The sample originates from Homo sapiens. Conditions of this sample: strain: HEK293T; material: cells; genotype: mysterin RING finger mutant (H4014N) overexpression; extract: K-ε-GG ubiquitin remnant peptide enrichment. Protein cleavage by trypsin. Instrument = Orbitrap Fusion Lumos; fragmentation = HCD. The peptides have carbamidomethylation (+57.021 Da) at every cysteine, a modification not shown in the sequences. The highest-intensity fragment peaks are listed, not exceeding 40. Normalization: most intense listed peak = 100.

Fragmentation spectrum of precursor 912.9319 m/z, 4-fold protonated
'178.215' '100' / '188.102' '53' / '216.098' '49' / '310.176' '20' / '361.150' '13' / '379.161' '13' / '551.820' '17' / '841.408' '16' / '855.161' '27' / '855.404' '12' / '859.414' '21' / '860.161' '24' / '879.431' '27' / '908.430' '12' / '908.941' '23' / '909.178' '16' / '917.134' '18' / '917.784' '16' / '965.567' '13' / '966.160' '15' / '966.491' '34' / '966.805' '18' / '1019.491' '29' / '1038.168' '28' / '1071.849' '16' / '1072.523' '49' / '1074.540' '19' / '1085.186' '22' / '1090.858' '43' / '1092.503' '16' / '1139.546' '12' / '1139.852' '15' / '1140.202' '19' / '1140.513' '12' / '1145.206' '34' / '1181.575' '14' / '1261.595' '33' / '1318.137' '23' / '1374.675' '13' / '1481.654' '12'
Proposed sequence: NTYGTGCFLLCNTGHK[GG]CVFSDHGLLTTVAYK (confidence 0.90)
Modified residues: a diglycine remnant of ubiquitin on K16
Chemical formula: C159H242N44O49S3
Calculated mass: 3647.6959 Da
Mass error: +0.7 ppm
Intensity explained: 42%
Bond coverage: 11 of 30
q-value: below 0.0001
Order not fixed by the main ion series: N1-T2, G6-F8, N12-D21, G23-A29, Y30-K31
Assigned peaks: y2+ at 310.176; y9+ at 965.567; y10++ at 551.820; y20++ at 1181.575; y21++ at 1261.595; y21+++ at 841.408; y22++ at 1318.137; y23++ at 1374.675; y26+++ at 1038.168; y27+++ at 1071.849; y28+++ at 1090.858; y29+++ at 1145.206; b2+ at 216.098; b3+ at 379.161; b3-H2O+ at 361.150; a2+ at 188.102; p-H2O++++ at 908.430